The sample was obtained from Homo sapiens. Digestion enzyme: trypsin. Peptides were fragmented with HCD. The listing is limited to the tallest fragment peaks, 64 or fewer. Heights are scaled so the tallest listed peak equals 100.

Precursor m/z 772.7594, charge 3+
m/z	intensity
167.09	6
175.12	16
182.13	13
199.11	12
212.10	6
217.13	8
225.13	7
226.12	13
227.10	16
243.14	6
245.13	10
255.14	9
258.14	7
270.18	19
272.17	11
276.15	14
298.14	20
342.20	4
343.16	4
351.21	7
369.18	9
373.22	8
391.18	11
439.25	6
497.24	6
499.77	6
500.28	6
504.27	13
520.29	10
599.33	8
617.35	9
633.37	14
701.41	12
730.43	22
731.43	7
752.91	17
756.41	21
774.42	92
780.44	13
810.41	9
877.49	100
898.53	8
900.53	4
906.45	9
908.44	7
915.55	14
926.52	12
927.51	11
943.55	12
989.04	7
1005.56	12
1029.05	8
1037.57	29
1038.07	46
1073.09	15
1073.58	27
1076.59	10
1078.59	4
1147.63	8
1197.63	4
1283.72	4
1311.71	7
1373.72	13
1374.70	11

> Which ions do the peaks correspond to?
[(175.12, "y1"), (272.17, "y2"), (373.22, "y3"), (520.29, "y4"), (633.37, "y5"), (780.44, "y6"), (877.49, "y7"), (439.25, "y7 2+"), (1005.56, "y8"), (1076.59, "y9"), (1147.63, "y10"), (1373.72, "y12"), (989.04, "y18 2+"), (1037.57, "y19 2+"), (1073.09, "y20 2+"), (243.14, "b2"), (943.55, "b9"), (1311.71, "b13"), (255.14, "y2-NH3"), (1029.05, "y19-NH3 2+"), (225.13, "b2-H2O"), (226.12, "b2-NH3"), (926.52, "b9-NH3"), (915.55, "a9"), (1283.72, "a13"), (298.14, "int. PEA"), (369.18, "int. PEAA"), (497.24, "int. PEAAQ"), (1038.07, "y19 2+ 13C"), (1073.58, "y20 2+ 13C")]

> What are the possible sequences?
[Carbamyl]-KAPPRPGPVPEAAQPFLFTPR
ID confidence: 99%

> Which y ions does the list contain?
y1, y2, y3, y4, y5, y6, y7, y8, y9, y10, y12, y18, y19 and y20.

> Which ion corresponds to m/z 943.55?
The m/z 943.55 peak is b9, meaning the first 9 residues (KAPPRPGPV), charge 1+.